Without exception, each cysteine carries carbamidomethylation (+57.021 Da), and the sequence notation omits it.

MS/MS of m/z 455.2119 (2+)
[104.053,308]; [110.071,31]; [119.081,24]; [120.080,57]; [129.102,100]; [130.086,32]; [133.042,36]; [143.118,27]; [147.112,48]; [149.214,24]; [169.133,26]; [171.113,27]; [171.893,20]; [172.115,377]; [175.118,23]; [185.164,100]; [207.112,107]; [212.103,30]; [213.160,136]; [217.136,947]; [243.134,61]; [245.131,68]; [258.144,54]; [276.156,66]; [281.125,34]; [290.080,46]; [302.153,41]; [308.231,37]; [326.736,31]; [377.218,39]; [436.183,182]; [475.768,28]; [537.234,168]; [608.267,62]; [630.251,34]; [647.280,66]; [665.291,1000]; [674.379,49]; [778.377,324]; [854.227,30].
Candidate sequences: {"MLGATCEK": "confident, 99%"}
Modified residues: only the fixed ones
Theoretical neutral mass: 908.4096 Da
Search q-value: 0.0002
Residues the ladder does not order: none
Ion assignments: imm. M 104.053, y1-H2O 129.102, y1-NH3 130.086, imm. C(cam) 133.042, internal LG-CO 143.118, y1 147.112, internal LG 171.113, a2 217.136, b2 245.131, y2-H2O 258.144, y2 276.156, internal CE 290.080, b3 302.153, y3 436.183, y4 537.234, y5 608.267, y6-H2O 647.280, y6 665.291, y7 778.377

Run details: Protease used: trypsin. Instrument used: Orbitrap Fusion Lumos.